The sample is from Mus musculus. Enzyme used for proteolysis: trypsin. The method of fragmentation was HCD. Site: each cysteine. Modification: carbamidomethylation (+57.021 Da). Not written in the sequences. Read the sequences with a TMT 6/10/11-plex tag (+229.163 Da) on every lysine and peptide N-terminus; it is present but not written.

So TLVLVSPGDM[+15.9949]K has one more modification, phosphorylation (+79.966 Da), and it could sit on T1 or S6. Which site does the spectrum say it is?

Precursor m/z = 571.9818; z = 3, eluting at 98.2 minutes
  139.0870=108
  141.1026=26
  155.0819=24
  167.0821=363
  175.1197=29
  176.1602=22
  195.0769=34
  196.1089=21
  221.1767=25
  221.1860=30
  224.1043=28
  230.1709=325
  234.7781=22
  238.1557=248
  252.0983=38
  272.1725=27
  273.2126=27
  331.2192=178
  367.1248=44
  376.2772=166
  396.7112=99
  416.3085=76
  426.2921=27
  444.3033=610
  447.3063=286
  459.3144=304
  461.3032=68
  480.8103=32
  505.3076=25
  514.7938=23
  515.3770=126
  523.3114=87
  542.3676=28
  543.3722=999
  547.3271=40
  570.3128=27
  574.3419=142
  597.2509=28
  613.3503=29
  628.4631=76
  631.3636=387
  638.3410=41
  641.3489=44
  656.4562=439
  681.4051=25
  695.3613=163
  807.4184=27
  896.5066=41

With the modification on S6 there is a fit to b2 at 444.3033, b3 at 543.3722 and b4 at 656.4562; with it on T1 there is not. The site is S6, and the peptide is written TLVLVS[+79.9663]PGDM[+15.9949]K.

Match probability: 0.99
Annotation: {"376.2772": "y1", "523.3114": "y2", "638.3410": "y3", "695.3613": "y4", "396.7112": "y5^2+", "331.2192": "b1", "444.3033": "b2", "543.3722": "b3", "656.4562": "b4", "459.3144": "y2-CH4SO", "574.3419": "y3-CH4SO", "631.3636": "y4-CH4SO", "426.2921": "b2-H2O", "416.3085": "a2", "515.3770": "a3", "628.4631": "a4", "155.0819": "int PG", "230.1709": "whole tag"}